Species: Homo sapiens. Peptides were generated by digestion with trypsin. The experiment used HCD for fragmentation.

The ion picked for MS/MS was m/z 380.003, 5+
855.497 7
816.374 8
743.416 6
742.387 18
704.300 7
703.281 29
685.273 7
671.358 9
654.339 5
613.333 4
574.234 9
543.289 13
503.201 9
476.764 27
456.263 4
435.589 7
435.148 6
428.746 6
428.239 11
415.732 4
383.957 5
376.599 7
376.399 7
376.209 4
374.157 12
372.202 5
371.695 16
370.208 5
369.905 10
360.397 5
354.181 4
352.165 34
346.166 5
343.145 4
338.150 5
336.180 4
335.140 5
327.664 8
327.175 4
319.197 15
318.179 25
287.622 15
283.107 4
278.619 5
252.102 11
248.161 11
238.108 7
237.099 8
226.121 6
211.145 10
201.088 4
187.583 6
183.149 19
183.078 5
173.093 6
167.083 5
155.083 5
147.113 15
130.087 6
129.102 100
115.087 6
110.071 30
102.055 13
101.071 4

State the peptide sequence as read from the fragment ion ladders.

From precursor m/z 380.003 and charge 5+, the neutral mass comes to 1894.979 Da.

y series, reading in from the C-terminus, initial value water plus a proton (19.018):
y1 147.113: +128.095 = K
y2 248.161: +101.048 = T
y3 319.197: +71.036 = A
y4 456.263: +137.066 = H
y5 543.289: +87.026 = S
y6 671.358: +128.069 = Q
y7 742.387: +71.029 = A
How far from the last y ion to MH+? 1153.60 = an open gap

b series, N-terminal end first, starting from the mass of a proton (1.007):
b? 237.099: +236.092 = an open gap
b? 374.157: +137.058 = H
b? 503.201: +129.044 = E
b? 574.234: +71.033 = A
b? 703.281: +129.047 = E
b? 816.374: +113.093 = L/I

b 816.374 plus y 742.387 differs from the neutral mass plus two protons by 338.23 = an open gap

So far the sequence reads [gap 236.092]HEAEL[gap 338.23]AQSHATK, with masses in place of the unread parts. Each L may be isoleucine.

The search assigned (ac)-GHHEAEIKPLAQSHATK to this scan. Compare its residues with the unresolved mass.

The gap of 236.092 is (ac)-GH, calculated 236.091.
The gap of 338.23 is KPL, calculated 338.232.
Total: 1894.965 Da calculated, 1894.979 Da from the precursor.

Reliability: strong
Annotated peaks: 129.102 y1-18; 110.071 H immonium; 703.281 b6; 476.764 y9^2; 318.179 y9^3; 183.149 int PL-28; 742.387 y7; 371.695 y7^2; 287.622 b5^2; 319.197 y3; 147.113 y1; 543.289 y5; 102.055 E immonium; 374.157 b3; 248.161 y2; 252.102 b4^2; 428.239 y8^2; 211.145 int PL; 503.201 b4; 671.358 y6; 574.234 b5; 816.374 b7; 237.099 b2; 327.664 y6-17^2; 376.599 precursor-17^5; 376.399 precursor-18^5; 685.273 b6-18; 130.087 y1-17; 187.583 b3^2; 173.093 int AT; 155.083 int AT-18; 346.166 a3; 183.078 int EA-18; 278.619 b5-18^2; 336.180 y6^2; 327.175 y6-18^2; 101.071 Q immonium; 343.145 b6-18^2; 456.263 y4; 201.088 int EA